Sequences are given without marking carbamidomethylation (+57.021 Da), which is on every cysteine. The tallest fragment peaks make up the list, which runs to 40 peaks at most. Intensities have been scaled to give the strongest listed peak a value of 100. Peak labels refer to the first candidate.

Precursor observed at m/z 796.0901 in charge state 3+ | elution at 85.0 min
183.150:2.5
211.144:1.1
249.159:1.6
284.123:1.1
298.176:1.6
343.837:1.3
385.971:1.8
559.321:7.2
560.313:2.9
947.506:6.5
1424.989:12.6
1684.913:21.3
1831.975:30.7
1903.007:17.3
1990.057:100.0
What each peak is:
- 183.150: internal PI-CO
- 211.144: internal PI
- 284.123: b3
- 298.176: internal PIS
- 559.321: y5
- 1684.913: y16
- 1831.975: y17
- 1903.007: y18
- 1990.057: y19
Sequence: ADPISAFGGIVAFNRPVDAELAR - fairly high, 90%
Modifications: none
Chemical formula: C107H168N30O32
Theoretical neutral mass: 2385.2441 Da
Explained intensity: 87%
From protein: MGS-like domain-containing protein (CHLRE_12g537581v5, A0A2K3D597)
Position in protein: 297-319
Observed mass: 2385.248 Da

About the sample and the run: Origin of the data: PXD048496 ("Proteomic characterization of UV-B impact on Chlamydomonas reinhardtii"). Sampled organism(s): Chlamydomonas reinhardtii. The sample: material: cells, membrane-enriched pellet; treatment: control (UV-B blocked); time: 16 h; medium: High Salt Medium. The peptides result from digestion with trypsin. What were the spectra measured on? Q Exactive HF.